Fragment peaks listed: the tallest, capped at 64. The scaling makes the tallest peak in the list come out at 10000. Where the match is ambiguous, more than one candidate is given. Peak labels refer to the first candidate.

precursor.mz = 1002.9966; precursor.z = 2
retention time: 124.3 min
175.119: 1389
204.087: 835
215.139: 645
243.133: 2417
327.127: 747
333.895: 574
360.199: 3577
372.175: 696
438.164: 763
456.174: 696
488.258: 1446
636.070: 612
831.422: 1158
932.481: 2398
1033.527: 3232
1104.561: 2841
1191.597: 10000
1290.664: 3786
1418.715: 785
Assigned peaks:
mz,ion
175.119,y1 +R
360.199,y3 +GQ
488.258,y4 +Q
831.422,y7 +ETL
932.481,y8 +T
1033.527,y9 +T
1104.561,y10 +A
1191.597,y11 +S
1290.664,y12 +V
1418.715,y13 +Q
243.133,b2 +IE
372.175,b3 +E
215.139,a2
Rank 1: IEENTQVSATTETLQGQR - 99%
Elemental formula: C81H137N25O34
Theoretical neutral mass: 2003.9760 Da
Explained intensity: 89%
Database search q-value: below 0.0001
Protein: Histone deacetylase domain-containing protein (TRIADDRAFT_64072, B3S2E2)
Observed mass: 2003.979 Da
Order taken from the database: I1-E2, N4-T5, E12-L14, G16-Q17

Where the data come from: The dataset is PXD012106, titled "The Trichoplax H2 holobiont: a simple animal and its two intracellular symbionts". Sampled organism(s): Trichoplax sp. H2. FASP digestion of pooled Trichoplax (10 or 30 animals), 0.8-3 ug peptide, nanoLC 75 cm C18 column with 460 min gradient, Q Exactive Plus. Experimental condition: material: whole animals. The sample was digested using trypsin. Fragmentation method: HCD.